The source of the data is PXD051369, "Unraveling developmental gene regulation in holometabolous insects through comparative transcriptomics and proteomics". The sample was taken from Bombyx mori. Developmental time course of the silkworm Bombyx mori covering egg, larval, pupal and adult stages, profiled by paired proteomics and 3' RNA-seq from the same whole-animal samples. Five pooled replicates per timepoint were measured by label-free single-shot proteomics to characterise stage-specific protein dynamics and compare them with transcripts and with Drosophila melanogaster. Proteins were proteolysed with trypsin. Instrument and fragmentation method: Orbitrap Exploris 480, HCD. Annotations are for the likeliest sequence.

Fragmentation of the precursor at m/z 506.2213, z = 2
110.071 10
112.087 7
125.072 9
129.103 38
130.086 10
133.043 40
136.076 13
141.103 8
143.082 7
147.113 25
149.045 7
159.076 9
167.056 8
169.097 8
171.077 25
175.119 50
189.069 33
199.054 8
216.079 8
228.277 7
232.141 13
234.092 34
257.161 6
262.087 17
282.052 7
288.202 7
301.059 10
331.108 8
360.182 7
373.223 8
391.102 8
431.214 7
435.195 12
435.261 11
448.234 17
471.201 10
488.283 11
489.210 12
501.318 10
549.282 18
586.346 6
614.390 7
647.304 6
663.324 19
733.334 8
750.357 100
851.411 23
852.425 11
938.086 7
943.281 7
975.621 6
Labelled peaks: y1 175.119, y2 288.202, y3 448.234, y4 549.282, y5 663.324, y6 750.357, y7 851.411, b2 262.087, y6-NH3 733.334, b3-H2O 331.108, a1 133.043, a2 234.092, internal-NTC(+57.02)L 489.210, R-NH3 immonium 112.087
Candidates, best first:
- C(+57.02)TSNTC(+57.02)LR (confident)
Modifications: carbamidomethylation on C1 and carbamidomethylation on C6
Chemical formula: C37H66N14O15S2
Calculated mass: 1010.4274 Da
Mass error: +0.7 ppm
Explained intensity: 47%
Backbone bonds with an ion: 7 of 7
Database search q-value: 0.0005